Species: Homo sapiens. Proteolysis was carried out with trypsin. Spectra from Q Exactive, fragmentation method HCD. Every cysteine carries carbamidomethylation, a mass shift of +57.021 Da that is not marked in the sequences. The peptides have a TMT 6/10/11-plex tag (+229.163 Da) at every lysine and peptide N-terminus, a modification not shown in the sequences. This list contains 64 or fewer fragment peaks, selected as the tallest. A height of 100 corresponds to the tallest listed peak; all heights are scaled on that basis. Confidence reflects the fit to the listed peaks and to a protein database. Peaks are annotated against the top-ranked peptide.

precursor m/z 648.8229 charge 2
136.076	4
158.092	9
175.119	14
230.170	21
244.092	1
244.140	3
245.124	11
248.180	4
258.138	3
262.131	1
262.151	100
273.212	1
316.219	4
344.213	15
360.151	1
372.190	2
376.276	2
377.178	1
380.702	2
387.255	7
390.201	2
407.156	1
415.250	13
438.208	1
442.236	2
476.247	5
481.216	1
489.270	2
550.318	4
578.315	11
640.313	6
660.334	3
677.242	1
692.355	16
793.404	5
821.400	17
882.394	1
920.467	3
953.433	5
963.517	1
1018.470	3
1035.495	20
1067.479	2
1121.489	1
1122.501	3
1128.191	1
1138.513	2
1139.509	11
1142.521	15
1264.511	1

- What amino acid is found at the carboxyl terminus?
  Residue: arginine (R).

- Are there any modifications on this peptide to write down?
  No modifications to list.

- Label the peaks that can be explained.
  175.119 y1 +R | 262.151 y2 +S | 377.178 y3 +D | 476.247 y4 +V | 882.394 y7 +YNE | 953.433 y8 +A | 344.213 b1 +N | 415.250 b2 +A | 578.315 b3 +Y | 692.355 b4 +N | 821.400 b5 +E | 920.467 b6 +V | 1035.495 b7 +D | 158.092 y1-17 | 244.140 y2-18 | 245.124 y2-17 | 360.151 y3-17 | 1018.470 b7-17 | 316.219 a1 | 387.255 a2 | 550.318 a3 | 793.404 a5 | 640.313 parent-17^2 | 244.092 int NE | 407.156 int YNE | 136.076 Y immonium | 230.170 tag ion

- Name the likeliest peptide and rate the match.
  1. NAYNEVDSR, confident, 99%

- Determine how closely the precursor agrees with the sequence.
  The m/z should be 648.8227 in theory, so the error is +0.3 ppm.

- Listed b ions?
  b1, b2, b3, b4, b5, b6 and b7.

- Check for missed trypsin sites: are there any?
  Missed sites: 0.